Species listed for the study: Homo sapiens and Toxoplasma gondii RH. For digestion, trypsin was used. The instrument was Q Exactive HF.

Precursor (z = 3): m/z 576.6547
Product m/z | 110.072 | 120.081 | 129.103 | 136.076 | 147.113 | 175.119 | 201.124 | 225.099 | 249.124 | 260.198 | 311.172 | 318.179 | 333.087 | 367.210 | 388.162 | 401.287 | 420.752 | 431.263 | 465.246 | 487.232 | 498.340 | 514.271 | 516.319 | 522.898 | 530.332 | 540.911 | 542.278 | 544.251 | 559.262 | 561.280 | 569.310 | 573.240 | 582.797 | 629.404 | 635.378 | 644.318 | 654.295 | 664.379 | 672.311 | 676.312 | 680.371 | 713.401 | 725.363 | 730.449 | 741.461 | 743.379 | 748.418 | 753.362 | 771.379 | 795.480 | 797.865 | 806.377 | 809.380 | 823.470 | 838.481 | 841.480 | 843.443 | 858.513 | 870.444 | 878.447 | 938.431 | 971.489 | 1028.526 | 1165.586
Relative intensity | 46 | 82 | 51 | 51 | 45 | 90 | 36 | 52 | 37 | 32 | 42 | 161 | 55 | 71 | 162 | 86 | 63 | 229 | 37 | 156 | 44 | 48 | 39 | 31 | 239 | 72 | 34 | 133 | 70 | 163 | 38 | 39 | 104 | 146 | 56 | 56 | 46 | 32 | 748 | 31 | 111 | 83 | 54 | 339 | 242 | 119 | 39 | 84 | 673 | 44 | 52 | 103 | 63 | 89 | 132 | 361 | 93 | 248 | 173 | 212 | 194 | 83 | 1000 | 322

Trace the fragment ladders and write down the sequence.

With a charge of 3+, the precursor at m/z 576.6547 amounts to 1726.942 Da as a neutral molecule.

Start at 19.018 (water plus a proton) and follow the y series from the C-terminus:
y1 147.113: +128.095 = K
y(n) 318.179: +171.066 = maybe G + N; order not shown
y(n) 431.263: +113.084 = L/I
y(n) 530.332: +99.069 = V
y(n) 629.404: +99.072 = V
y(n) 730.449: +101.045 = T
y(n) 858.513: +128.064 = Q
Spacing between the final y ion and MH+: 869.44 = a gap of unknown composition

The b ions, taken from the N-terminus, build up from a proton (1.007):
b2 225.099: +224.092 = maybe H + S; order not shown
b3 388.162: +163.063 = Y
b4 487.232: +99.070 = V
b5 544.251: +57.019 = G
b6 672.311: +128.060 = Q
b7 771.379: +99.068 = V
b8 870.444: +99.065 = V

What the steps support is (224.092 Da)YVGQVVQTVVL(171.066 Da)K; they leave the rest open. Each L may be isoleucine.

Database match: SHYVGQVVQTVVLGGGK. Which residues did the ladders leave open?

224.092 Da is SH, whose residues add up to 224.091.
171.066 Da is GGG, whose residues add up to 171.064.
Its calculated mass is 1726.937 Da, and the precursor gives 1726.942.

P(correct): 0.99
Annotated peaks: {"imm H": 110.072, "y1-H2O": 129.103, "imm Y": 136.076, "y1": 147.113, "internal TV": 201.124, "b2": 225.099, "y4": 318.179, "b3": 388.162, "y9-H2O++": 420.752, "y5": 431.263, "b4": 487.232, "y6": 530.332, "b5": 544.251, "y7": 629.404, "a6": 644.318, "b6-H2O": 654.295, "b6": 672.311, "y8": 730.449, "b7-H2O": 753.362, "b7": 771.379, "y9-NH3": 841.480, "y9": 858.513, "b8": 870.444}